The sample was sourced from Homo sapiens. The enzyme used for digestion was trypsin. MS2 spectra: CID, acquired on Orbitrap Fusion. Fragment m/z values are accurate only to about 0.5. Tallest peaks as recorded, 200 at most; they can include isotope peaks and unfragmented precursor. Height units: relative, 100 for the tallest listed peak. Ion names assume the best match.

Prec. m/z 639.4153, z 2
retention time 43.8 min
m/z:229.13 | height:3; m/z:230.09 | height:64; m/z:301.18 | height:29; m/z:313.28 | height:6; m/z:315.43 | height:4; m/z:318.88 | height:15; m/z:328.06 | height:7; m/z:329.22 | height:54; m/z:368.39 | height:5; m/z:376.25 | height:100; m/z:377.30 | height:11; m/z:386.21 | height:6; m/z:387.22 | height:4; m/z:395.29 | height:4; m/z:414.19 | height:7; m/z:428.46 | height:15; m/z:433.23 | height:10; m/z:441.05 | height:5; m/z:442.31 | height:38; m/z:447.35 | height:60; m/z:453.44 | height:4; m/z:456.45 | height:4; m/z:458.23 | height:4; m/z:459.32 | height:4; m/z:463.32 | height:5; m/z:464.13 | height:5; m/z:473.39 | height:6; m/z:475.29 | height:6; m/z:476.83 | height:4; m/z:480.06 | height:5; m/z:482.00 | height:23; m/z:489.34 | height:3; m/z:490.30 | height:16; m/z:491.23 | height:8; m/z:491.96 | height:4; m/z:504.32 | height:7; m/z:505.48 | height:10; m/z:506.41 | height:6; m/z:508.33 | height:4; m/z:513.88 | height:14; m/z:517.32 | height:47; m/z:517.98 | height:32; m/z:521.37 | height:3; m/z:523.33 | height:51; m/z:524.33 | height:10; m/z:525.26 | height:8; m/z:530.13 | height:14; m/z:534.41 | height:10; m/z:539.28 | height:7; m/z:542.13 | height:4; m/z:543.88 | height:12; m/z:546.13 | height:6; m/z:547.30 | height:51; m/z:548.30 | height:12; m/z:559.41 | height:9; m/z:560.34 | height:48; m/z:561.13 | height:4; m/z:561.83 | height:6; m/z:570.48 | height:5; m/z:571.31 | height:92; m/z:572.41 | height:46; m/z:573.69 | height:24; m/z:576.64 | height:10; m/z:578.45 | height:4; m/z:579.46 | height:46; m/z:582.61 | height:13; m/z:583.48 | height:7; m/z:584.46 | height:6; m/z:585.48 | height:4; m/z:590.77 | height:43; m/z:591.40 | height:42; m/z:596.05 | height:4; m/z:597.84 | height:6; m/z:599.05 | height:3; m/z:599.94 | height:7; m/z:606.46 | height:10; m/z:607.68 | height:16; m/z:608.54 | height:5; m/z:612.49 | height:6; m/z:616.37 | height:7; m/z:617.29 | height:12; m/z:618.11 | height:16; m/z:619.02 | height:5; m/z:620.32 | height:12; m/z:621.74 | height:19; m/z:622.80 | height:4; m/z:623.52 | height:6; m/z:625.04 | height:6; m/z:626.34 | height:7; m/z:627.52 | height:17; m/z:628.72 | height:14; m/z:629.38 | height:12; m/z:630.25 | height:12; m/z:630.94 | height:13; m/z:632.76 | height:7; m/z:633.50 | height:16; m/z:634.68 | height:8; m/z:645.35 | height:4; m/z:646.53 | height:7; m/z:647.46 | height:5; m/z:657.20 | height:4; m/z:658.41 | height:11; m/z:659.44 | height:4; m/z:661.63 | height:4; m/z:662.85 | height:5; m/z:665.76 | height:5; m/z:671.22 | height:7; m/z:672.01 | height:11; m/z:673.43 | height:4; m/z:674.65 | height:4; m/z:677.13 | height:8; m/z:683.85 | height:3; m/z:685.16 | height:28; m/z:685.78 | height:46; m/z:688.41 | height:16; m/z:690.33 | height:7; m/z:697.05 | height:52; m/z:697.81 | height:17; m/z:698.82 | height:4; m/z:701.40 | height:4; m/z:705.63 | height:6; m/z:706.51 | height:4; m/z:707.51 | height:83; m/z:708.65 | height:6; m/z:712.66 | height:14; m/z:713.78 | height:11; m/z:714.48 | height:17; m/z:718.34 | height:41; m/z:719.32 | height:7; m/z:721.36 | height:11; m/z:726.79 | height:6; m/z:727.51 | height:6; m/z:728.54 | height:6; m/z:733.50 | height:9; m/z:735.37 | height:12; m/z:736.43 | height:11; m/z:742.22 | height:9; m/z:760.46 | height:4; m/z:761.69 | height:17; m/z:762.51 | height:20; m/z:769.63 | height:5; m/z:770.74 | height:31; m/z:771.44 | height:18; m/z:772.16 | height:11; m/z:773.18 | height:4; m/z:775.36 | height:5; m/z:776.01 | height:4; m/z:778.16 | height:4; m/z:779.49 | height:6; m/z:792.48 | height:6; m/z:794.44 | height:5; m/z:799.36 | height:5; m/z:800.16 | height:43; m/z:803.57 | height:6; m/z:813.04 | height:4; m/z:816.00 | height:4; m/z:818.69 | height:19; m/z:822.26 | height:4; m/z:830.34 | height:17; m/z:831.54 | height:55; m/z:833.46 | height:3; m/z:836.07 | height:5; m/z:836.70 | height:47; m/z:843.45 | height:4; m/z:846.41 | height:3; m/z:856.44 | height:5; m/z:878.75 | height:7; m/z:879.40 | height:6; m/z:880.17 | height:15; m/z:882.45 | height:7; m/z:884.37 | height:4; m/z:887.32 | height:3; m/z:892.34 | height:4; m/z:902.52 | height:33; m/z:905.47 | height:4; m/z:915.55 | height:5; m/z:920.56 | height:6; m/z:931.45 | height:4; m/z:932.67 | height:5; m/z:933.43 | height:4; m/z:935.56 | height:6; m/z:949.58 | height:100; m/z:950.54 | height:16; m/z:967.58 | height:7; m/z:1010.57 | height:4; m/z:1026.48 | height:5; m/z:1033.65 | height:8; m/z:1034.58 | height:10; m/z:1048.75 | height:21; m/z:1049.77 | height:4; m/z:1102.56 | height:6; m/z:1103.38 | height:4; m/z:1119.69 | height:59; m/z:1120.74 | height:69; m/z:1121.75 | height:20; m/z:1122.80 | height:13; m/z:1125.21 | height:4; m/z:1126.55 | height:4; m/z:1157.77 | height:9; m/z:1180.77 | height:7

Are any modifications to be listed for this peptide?
Reportable modification: yes; a TMT 6/10/11-plex tag on the N-terminus and a TMT 6/10/11-plex tag on K7.

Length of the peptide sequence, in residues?
Number of residues: 7.

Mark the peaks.
a1 at 301.18, b1 at 329.22, y1 at 376.25, y1 13C at 377.30, b2 at 442.31, y2 at 447.35, y3 at 560.34, b3 at 571.31, b3 13C at 572.41, y4 at 707.51, y4 13C at 708.65, b4 at 718.34, b4 13C at 719.32, b5 at 831.54, b6 at 902.52, y6 at 949.58, y6 13C at 950.54

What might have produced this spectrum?
(tmt)-VLEFLAK(tmt) (prob. 99%)